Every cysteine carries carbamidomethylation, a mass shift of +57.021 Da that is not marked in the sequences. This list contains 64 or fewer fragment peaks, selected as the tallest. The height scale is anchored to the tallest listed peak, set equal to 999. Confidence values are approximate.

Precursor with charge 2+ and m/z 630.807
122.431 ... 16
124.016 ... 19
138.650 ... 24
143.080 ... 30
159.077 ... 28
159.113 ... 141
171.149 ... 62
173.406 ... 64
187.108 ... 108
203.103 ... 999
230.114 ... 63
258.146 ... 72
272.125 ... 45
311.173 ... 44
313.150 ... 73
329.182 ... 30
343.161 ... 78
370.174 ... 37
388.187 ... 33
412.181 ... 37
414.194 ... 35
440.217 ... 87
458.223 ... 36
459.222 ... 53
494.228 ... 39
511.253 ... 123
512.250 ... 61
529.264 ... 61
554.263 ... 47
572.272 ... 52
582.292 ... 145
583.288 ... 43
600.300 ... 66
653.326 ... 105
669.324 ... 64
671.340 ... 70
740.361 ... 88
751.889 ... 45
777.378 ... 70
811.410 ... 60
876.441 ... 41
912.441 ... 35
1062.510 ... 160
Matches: {"SVAAEAAASATQPS": "99%"}
Elemental formula: C51H85N15O22
Share of listed intensity explained: 75%
Cleavages seen: 8 of 13
Protein: Electron transfer flavoprotein subunit alpha (etfA, A0A0D8FSW0)
Stretches of unproven order: S1-V2, S9-Q12, P13-S14
Assigned peaks:
143.08  internal AA
159.08  internal AS
159.11  a2+
187.11  b2+
203.10  y2+
230.11  internal TQ
258.15  b3+
272.13  internal AAE
311.17  b4-H2O+
313.15  y3-H2O+
329.18  b4+
343.16  internal AAEA
414.19  y4-H2O+
440.22  b5-H2O+
458.22  b5+
511.25  b6-H2O+
529.26  b6+
572.27  y6-H2O+
582.29  b7-H2O+
600.30  b7+
653.33  b8-H2O+
671.34  b8+
740.36  b9-H2O+
811.41  b10-H2O+
912.44  b11-H2O+

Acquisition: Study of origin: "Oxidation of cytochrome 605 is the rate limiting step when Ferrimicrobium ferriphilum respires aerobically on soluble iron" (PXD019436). The sample originates from Ferrimicrobium acidiphilum DSM 19497. Sample details: strain: DSM 19497; material: cells. Digestion protease: trypsin. Fragmentation was carried out by HCD, with Orbitrap Fusion as the instrument.